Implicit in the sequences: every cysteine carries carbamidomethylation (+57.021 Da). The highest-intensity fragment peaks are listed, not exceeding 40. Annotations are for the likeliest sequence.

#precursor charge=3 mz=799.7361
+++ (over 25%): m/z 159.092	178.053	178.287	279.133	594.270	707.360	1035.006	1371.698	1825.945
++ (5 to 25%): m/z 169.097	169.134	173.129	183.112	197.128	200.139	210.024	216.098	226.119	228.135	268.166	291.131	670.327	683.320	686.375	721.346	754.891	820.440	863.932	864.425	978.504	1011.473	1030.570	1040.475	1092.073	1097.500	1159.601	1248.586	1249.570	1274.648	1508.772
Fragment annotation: y6 (594.270) | y7 +L (707.360) | y8 +I (820.440) | y10 +PI (1030.570) | y11 +E (1159.601) | y12 +D (1274.648) | y13 +P (1371.698) | y14 +H (1508.772) | y14^2 (754.891) | y16^2 +AF (863.932) | y17 +V (1825.945) | y19^2 +NE (1035.006) | b3 +AGS (216.098) | internal-IN-28 (200.139) | internal-IN (228.135)
Proposed sequence: AGSINEVAFHPDEPIILSASSDK
How sure: 99%
Other possibilities: none close
Modifications: none
Elemental formula: C105H165N27O37
Theoretical neutral mass: 2396.1860 Da
Matched intensity: 46%
Backbone bonds with an ion: 12 of 22
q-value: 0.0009
Protein match: U5 small nuclear ribonucleoprotein 40 kDa protein (Snrnp40, Q6PE01)
Species: Mus musculus
Stretches of unproven order: A1-S3, N5-E6, A8-F9, P14-I15, S18-K23

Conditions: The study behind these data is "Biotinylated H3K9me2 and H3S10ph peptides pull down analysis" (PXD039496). Source organism: Mus musculus. Sample details: strain: EGFP-SSC cell line; material: spermatogonial stem cell lysate; time: 48 h differentiation co-culture; extract: biotin-streptavidin peptide pull-down, on-bead digest. Digestion enzyme: trypsin. The experiment used Orbitrap Fusion Lumos as its mass spectrometer. Multiply charged fragments may be listed at their singly charged m/z, since the data were charge-deconvoluted.